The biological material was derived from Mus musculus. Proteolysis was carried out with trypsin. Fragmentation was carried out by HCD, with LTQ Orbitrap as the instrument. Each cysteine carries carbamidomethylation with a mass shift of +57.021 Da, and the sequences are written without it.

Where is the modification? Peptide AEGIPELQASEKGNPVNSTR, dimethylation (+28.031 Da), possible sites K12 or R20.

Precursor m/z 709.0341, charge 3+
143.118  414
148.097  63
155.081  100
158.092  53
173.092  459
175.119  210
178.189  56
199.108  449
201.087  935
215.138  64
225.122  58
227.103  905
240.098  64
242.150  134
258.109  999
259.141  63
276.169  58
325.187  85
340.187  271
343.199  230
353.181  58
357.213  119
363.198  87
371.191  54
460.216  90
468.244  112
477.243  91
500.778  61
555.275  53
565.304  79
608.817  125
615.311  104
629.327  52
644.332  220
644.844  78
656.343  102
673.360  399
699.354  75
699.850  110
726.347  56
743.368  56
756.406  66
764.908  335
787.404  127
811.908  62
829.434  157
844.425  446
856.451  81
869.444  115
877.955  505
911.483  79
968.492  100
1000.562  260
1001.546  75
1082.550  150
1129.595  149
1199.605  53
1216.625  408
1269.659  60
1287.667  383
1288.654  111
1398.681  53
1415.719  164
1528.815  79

K12 fits y1 at 175.119, y6 at 673.360 and y8 at 844.425; the alternative, R20, fails to. With the modification at K12, the peptide reads AEGIPELQASEK(+28.03)GNPVNSTR.

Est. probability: 0.90
Fragment ions: y1-NH3 158.092; a2 173.092; y1 175.119; int. PE-CO 199.108; b2 201.087; int. PE 227.103; b3-H2O 240.098; int. LQ 242.150; b3 258.109; y2-NH3 259.141; y2 276.169; int. IPE 340.187; a4 343.199; b4-H2O 353.181; y3 363.198; b4 371.191; y4-NH3 460.216; b5 468.244; y4 477.243; y9++ 500.778; y10++ 565.304; y11++ 608.817; y12++ 644.332; y6-NH3 656.343; y6 673.360; y13-H2O++ 699.354; y13-NH3++ 699.850; y14++ 764.908; y7 787.404; y15++ 829.434; y8 844.425; y16-NH3++ 869.444; y16++ 877.955; y9 1000.562; y10 1129.595; y11-NH3 1199.605; y11 1216.625; y12-H2O 1269.659; y12 1287.667; y13-NH3 1398.681; y13 1415.719; y14 1528.815